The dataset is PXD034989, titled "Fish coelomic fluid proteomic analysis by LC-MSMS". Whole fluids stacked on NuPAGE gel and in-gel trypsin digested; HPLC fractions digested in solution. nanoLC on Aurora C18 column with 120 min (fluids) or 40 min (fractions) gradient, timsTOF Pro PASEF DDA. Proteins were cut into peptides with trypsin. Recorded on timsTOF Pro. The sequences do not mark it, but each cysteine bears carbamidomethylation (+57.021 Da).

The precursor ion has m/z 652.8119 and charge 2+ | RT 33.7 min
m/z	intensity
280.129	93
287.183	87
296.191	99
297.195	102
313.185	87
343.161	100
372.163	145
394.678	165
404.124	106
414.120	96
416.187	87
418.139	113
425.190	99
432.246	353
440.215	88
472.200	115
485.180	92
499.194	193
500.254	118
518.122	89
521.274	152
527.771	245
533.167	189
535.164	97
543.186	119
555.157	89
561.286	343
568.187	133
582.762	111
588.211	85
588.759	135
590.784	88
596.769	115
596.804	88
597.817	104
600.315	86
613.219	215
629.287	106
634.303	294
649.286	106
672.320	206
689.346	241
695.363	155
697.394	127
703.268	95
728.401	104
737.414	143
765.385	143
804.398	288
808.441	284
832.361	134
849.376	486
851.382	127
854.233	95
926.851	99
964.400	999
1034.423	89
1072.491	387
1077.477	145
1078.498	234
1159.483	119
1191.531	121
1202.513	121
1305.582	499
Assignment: LNLDCQEVADK, 0.99
Modifications: only the fixed ones
Error: +1.1 ppm
Intensity explained: 33%
Residues whose order the peaks leave open: V8-K11
Identified fragments:
mz,ion
432.246,y4
561.286,y5
689.346,y6
849.376,y7
425.190,y7^2
964.400,y8
1077.477,y9
1191.531,y10
672.320,y6-17
416.187,y7-18^2
343.161,internal-NLD
404.124,internal-DCQ
418.139,internal-CQE
533.167,internal-DCQE